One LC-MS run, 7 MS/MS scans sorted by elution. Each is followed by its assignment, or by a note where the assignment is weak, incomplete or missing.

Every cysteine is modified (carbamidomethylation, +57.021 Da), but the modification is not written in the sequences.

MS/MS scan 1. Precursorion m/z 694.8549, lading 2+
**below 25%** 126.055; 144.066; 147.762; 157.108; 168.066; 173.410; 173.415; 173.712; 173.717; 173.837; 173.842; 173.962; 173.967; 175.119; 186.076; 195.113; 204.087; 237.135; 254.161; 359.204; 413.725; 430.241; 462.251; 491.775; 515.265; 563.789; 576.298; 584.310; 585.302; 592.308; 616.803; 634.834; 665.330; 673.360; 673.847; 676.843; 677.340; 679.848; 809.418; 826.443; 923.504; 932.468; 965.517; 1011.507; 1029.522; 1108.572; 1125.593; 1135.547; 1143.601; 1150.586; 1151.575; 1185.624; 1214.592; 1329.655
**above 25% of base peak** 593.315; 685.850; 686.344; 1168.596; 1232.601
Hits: {"RPPT[HexNAc]T[HexNAc]APSR": 0.80}
Labelled peaks: parent-NH3²⁺ at 686.344, parent-H2O²⁺ at 685.850, y8 at 1232.601, y1-H2O at 157.108, y1 at 175.119, b8 at 1214.592, y8²⁺ at 616.803, y7 at 1135.547, y3 at 359.204, b2 at 254.161, b2-NH3 at 237.135, y4 at 430.241

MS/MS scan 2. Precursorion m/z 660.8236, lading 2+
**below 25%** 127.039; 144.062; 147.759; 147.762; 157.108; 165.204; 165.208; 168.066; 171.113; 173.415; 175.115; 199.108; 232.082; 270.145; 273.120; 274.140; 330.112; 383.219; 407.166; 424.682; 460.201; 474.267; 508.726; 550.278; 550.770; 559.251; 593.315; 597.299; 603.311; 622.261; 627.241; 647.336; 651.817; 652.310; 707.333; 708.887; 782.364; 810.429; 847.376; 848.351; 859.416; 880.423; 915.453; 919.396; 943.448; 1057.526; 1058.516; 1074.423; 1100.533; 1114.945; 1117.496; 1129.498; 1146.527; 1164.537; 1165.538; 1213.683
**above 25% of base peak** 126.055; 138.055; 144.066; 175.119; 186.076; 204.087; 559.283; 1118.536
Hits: {"RQT[HexNAc]EEAIDR": 0.35}
Labelled peaks: a8 at 1118.536, y1 at 175.119, b8 at 1146.527, parent-NH3²⁺ at 652.310, y4 at 474.267, b5 at 847.376, y1-H2O at 157.108, parent-H2O²⁺ at 651.817, y8+i at 1165.538, y8 at 1164.537, y5 at 603.311, b8-NH3 at 1129.498, y2-NH3 at 273.120

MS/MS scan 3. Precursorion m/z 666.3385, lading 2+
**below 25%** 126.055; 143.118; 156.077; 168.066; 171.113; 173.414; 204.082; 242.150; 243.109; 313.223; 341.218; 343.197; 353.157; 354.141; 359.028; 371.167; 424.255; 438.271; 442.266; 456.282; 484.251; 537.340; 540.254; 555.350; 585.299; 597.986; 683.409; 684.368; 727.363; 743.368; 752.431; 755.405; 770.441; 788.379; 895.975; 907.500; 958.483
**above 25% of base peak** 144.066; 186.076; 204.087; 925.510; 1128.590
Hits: unassigned

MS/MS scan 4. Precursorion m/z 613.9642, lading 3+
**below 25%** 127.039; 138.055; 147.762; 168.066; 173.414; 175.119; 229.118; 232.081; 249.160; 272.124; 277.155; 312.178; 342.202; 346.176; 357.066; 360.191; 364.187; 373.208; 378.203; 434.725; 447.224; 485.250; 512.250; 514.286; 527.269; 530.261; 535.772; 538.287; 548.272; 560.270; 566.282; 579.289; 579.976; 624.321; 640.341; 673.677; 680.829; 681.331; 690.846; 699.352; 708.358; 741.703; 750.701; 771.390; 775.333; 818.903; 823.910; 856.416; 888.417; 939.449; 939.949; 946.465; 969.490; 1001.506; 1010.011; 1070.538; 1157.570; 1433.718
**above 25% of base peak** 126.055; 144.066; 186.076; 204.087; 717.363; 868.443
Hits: no confident match

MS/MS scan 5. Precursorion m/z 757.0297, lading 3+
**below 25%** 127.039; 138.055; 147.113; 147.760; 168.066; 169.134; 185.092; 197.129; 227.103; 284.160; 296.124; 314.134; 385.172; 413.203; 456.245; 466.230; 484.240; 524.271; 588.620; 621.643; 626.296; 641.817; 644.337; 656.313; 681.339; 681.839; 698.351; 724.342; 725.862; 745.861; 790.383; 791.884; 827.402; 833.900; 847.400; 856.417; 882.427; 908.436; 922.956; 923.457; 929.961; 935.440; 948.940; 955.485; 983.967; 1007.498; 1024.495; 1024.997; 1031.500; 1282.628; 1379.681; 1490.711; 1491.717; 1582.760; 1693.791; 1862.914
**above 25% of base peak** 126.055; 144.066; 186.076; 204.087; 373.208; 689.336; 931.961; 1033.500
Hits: no reliable match

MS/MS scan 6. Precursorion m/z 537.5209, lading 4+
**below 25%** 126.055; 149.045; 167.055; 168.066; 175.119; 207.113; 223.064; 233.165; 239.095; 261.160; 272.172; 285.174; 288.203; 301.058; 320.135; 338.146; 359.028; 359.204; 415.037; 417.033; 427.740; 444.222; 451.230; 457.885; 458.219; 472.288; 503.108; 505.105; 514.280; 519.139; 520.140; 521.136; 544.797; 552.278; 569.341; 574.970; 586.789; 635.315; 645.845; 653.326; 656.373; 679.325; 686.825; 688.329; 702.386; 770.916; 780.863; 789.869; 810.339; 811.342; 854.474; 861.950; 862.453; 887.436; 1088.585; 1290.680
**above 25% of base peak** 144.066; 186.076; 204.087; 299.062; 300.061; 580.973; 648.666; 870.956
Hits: {"AEHLT[HexNAc]T[HexNAc]PHPTSPLSPR": 0.35}
Labelled peaks: y3 at 359.204, y8 at 854.474, b3 at 338.146, y8²⁺ at 427.740, y10 at 1088.585, y5²⁺ at 285.174, y5 at 569.341, b4 at 451.230, b11²⁺ at 789.869, y6 at 656.373, b9-H2O²⁺ at 686.825, y2 at 272.172, y1 at 175.119, y4 at 472.288, b3-H2O at 320.135, b11-H2O²⁺ at 780.863, y10²⁺ at 544.797

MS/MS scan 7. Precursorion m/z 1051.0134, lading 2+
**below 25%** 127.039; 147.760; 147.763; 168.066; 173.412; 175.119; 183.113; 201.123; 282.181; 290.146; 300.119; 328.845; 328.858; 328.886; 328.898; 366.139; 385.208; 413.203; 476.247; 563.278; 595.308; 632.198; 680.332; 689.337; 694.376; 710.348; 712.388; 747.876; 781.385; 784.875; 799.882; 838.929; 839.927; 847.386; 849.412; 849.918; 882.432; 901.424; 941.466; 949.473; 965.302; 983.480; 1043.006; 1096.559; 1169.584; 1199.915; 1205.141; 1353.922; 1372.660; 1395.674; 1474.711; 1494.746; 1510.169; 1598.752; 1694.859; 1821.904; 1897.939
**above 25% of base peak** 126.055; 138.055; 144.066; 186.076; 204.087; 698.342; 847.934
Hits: not identified

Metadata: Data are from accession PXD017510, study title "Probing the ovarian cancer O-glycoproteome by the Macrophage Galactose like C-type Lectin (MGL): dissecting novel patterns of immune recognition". Species sampled: Homo sapiens. The study probes the ovarian cancer O-glycoproteome for Tn-carrying glycopeptides that bind the dendritic cell lectin MGL, using lectin weak affinity chromatography with MGL or VVA on glycoengineered ovarian cancer cells (COSMC knockout SimpleCells) and tumor tissues. These runs are VVA-enriched glycopeptides from total cell lysate or secretome of two ovarian cancer cell lines. Cell lysate or neuraminidase-treated conditioned medium digested with trypsin, C18 cleanup, neuraminidase, VVA lectin weak affinity chromatography enrichment of Tn glycopeptides, StageTip desalting; nanoLC Orbitrap Fusion with top-5 HCD and ETD fragmentation. Sample details: strain: SKOV-3; material: total cell lysate; genotype: COSMC knockout (SimpleCell); medium: McCoy's 5a with 10% fetal calf serum; health: ovarian cancer; extract: VVA lectin weak affinity chromatography Tn-glycopeptide enrichment. Proteins were subjected to digestion with trypsin. Instrument used: Orbitrap Fusion. Fragmentation used: HCD.